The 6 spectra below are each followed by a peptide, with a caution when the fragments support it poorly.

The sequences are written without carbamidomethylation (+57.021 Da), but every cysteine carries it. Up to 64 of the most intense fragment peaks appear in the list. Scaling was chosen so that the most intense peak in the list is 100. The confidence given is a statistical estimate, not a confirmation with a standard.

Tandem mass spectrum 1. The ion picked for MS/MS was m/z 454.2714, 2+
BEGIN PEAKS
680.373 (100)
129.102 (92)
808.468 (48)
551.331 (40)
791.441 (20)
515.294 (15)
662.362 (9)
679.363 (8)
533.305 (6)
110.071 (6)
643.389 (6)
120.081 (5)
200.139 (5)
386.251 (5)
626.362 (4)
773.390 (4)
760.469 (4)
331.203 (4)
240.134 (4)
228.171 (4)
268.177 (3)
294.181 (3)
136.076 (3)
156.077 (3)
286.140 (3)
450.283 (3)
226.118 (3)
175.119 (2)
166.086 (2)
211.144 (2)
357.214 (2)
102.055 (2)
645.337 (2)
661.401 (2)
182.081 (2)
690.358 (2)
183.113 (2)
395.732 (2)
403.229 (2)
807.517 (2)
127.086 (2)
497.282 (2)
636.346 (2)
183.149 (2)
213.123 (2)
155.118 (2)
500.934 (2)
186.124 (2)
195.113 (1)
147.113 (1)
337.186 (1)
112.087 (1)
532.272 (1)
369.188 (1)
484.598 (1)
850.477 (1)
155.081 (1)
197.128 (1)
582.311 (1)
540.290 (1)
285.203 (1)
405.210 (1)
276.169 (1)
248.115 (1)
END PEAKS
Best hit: VKETRKF (strong, 95%)
Error: -0.5 ppm
Share of listed intensity explained: 57%
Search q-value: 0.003
Order not fixed by the main ion series: none
Explained peaks: imm. E (102.06), imm. R-NH3 (112.09), imm. F (120.08), y1 (166.09), b2-NH3 (211.14), b2 (228.17), y4^2 (276.17), internal RK (285.20), y2 (294.18), b3 (357.21), internal TRK (386.25), y6-H2O^2 (395.73), y3 (450.28), internal KETR (515.29), y4 (551.33), y5-H2O (662.36), y5 (680.37), y6-NH3 (791.44), y6 (808.47)

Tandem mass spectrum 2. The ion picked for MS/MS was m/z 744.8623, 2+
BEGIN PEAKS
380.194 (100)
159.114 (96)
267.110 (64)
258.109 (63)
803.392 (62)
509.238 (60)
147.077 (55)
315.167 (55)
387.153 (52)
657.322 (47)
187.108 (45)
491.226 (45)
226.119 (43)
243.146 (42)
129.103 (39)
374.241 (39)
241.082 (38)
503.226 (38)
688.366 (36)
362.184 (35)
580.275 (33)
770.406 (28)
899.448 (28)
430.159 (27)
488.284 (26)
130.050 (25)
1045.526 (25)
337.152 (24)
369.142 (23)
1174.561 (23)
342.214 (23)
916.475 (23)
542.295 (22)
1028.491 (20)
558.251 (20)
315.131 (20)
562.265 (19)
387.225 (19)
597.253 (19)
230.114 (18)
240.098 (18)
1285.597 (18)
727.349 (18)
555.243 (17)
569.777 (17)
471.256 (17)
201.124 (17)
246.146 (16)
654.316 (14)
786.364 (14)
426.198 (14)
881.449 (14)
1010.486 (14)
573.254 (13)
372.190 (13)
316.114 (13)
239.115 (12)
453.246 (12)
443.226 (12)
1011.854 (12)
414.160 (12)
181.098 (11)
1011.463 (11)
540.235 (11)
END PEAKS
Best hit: unknown

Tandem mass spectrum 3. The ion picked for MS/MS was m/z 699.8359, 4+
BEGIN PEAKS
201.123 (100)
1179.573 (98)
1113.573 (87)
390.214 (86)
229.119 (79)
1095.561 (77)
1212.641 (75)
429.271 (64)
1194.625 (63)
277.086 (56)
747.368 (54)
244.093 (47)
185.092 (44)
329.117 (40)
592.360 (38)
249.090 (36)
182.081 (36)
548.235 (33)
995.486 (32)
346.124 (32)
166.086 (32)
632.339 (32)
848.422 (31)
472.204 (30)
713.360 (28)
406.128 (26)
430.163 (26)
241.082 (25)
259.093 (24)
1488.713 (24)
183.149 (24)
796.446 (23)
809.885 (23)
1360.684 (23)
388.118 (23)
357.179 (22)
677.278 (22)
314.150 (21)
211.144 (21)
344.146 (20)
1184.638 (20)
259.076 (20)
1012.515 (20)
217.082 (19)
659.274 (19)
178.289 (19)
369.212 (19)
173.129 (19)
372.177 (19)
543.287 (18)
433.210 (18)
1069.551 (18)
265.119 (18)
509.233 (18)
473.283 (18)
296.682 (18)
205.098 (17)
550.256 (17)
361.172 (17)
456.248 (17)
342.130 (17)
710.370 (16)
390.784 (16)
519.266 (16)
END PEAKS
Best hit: KNVLHGFSETVM(+15.99)EEPSFTDEIKGW (very strong, 99%)
Error: +1.2 ppm
Share of listed intensity explained: 45%
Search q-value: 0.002
Order not fixed by the main ion series: K1-H5, G6-F7, S8-E9, M12-E13, P15-S16, E20-I21, K22-G23
Explained peaks: y1 (205.10), b5^2 (296.68), internal TDE (346.12), internal M(+15.99)EE-H2O (388.12), y3 (390.21), internal M(+15.99)EE (406.13), internal PSFT (433.21), internal PSFTD (548.24), b5 (592.36), y5 (632.34), internal PSFTDE (677.28), y6 (747.37), b7 (796.45), y7 (848.42), y8 (995.49), b9 (1012.52), b10-H2O (1095.56), b10 (1113.57), y10 (1179.57), a11 (1184.64), b11-H2O (1194.63), b11 (1212.64), b13 (1488.71)

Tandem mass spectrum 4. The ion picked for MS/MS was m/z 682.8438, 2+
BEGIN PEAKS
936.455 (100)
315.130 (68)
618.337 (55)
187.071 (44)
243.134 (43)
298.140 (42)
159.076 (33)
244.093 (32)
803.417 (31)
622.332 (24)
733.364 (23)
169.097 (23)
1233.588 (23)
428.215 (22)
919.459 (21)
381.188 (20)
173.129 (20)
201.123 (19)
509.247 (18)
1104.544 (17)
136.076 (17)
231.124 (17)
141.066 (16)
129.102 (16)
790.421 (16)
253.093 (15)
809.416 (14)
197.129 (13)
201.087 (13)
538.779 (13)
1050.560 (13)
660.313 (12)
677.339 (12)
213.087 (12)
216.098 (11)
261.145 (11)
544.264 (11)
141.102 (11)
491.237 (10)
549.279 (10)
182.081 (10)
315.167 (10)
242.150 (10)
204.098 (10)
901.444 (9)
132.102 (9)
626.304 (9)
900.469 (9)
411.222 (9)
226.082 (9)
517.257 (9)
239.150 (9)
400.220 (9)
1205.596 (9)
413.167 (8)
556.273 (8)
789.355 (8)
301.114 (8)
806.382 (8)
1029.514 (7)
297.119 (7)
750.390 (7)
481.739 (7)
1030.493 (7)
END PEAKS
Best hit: GEQLQKHDPAEL (very strong, 99%)
Error: -0.1 ppm
Share of listed intensity explained: 59%
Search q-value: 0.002
Order not fixed by the main ion series: G1-E2, K6-H7
Explained peaks: y1 (132.10), internal PA-CO (141.10), a2 (159.08), internal PA (169.10), b2 (187.07), internal AE (201.09), internal DP (213.09), internal QL (242.15), y2-H2O (243.13), internal HD (253.09), y2 (261.15), b3-H2O (297.12), internal PAE (298.14), b3 (315.13), internal KHD (381.19), a4 (400.22), b7^2 (411.22), internal DPAE (413.17), b4 (428.22), internal QKHD (509.25), b9^2 (517.26), y5 (544.26), b5 (556.27), b7-H2O (803.42), y7 (809.42), y8-H2O (919.46), b8 (936.46), y9 (1050.56), b10 (1104.54), a11 (1205.60), b11 (1233.59)

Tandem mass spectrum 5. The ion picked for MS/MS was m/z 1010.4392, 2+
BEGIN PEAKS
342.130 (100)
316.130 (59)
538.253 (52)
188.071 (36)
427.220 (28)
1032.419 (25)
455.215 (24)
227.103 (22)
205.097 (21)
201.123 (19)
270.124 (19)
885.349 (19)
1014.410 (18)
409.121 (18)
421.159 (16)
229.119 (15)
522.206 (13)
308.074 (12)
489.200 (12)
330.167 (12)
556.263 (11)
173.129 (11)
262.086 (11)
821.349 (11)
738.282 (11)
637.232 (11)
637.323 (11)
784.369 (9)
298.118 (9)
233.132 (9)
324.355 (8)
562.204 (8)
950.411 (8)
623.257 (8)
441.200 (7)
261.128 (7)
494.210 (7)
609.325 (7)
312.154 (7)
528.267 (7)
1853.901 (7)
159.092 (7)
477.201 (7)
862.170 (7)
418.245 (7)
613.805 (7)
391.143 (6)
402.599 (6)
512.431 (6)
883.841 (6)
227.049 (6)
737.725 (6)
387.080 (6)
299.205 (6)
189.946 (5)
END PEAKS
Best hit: TCM(+15.99)ITDFFPEDITVEW (very strong, 99%)
Error: -0.2 ppm
Share of listed intensity explained: 51%
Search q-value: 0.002
Order not fixed by the main ion series: T1-C2, P9-E15
Explained peaks: imm. W (159.09), y1 (205.10), b2 (262.09), internal ITD-H2O (312.15), y2-H2O (316.13), internal ITD (330.17), internal PED (342.13), b3 (409.12), internal CM(+15.99)I (421.16), internal PEDI (455.22), internal M(+15.99)ITD (477.20), internal FPED (489.20), a4 (494.21), b4 (522.21), internal PEDIT (556.26), b5 (623.26), b6 (738.28), b7-CH4SO (821.35), b7 (885.35), b8-H2O (1014.41), b8 (1032.42)

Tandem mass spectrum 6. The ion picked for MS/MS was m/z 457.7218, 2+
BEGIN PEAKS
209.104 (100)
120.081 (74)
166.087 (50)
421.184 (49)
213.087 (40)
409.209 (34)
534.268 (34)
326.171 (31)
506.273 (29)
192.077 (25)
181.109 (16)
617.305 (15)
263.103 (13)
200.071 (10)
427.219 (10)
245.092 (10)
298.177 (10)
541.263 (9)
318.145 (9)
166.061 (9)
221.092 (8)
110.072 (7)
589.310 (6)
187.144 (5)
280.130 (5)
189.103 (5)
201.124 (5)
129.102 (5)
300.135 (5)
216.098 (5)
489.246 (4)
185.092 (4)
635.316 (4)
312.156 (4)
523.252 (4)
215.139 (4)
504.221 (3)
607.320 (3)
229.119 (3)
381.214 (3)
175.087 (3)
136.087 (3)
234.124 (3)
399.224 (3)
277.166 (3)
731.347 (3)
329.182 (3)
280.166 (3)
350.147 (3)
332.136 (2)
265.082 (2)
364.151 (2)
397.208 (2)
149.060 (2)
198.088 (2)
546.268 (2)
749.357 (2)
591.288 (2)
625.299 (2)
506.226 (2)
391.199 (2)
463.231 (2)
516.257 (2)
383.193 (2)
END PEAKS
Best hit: AHPDLTNF (strong, 90%)
Error: -0.4 ppm
Share of listed intensity explained: 73%
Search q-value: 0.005
Order not fixed by the main ion series: A1-H2, P3-D4
Explained peaks: imm. H (110.07), imm. F (120.08), y1 (166.09), a2 (181.11), internal PD-CO (185.09), internal LT-CO (187.14), internal TN-H2O (198.09), internal DL-CO (201.12), b2 (209.10), internal PD (213.09), internal LT (215.14), internal TN (216.10), internal DL (229.12), y2-NH3 (263.10), y2 (280.13), internal PDL (326.17), internal LTN (329.18), internal HPD (350.15), y3-NH3 (364.15), b4 (421.18), internal PDLT (427.22), internal HPDL (463.23), a5 (506.27), b5-H2O (516.26), b5 (534.27), internal PDLTN (541.26), a6 (607.32), b6-H2O (617.31), b6 (635.32), b7-H2O (731.35), b7 (749.36)

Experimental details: Taxonomy: Caenorhabditis elegans. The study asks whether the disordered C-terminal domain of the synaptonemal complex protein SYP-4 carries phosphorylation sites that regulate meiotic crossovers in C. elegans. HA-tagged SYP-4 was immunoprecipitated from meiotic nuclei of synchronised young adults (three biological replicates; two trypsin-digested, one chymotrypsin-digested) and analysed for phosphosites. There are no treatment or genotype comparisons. The digest was prepared with chymotrypsin.